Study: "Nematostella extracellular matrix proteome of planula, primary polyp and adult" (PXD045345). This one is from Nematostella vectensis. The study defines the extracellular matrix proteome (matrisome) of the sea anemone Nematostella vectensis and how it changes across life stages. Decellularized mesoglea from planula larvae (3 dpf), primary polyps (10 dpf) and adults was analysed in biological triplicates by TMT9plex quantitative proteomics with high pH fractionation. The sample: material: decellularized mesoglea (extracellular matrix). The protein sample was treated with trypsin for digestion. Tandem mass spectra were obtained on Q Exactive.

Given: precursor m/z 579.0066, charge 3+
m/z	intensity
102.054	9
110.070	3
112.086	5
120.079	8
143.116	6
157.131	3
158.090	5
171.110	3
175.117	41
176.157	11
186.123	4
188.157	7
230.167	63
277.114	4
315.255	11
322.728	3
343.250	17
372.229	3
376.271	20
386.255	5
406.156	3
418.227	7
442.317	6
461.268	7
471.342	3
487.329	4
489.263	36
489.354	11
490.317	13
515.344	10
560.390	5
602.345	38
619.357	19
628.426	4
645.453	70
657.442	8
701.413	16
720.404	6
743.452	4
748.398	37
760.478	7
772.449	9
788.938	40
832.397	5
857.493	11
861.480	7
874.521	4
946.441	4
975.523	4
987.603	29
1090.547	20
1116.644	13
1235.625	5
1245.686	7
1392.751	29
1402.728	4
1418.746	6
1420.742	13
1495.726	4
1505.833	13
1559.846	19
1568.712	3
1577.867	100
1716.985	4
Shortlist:
1. [+229.1629]-LFEEINDLK[+229.1629]R (confidence 0.99)
PTMs: a TMT 6/10/11-plex tag on the N-terminus and a TMT 6/10/11-plex tag on K9
Formula: C73[13C]8H133N17[15N]2O22
Calculated monoisotopic mass: 1734.0082 Da
Explained intensity: 52%
Source protein: THO complex subunit 5 homolog (NEMVEDRAFT_v1g167837, A7S8S8)
Position in protein: 65-74
Taxon: Nematostella vectensis
Peaks accounted for: 175.117 is y1 | 645.453 is y3 | 760.478 is y4 | 874.521 is y5 | 987.603 is y6 | 1116.644 is y7 | 1245.686 is y8 | 1392.751 is y9 | 343.250 is b1 | 490.317 is b2 | 619.357 is b3 | 748.398 is b4 | 861.480 is b5 | 975.523 is b6 | 1090.547 is b7 | 158.090 is y1-NH3 | 515.344 is y2-NH3 | 628.426 is y3-NH3 | 743.452 is y4-NH3 | 372.229 is y4-NH3²⁺ | 857.493 is y5-NH3 | 315.255 is a1 | 720.404 is a4 | 277.114 is internal FE | 406.156 is internal FEE | 471.342 is internal LK[+229.1629] | 102.054 is imm(E) | 112.086 is imm(R-NH3) | 120.079 is imm(F) | 230.167 is tag ion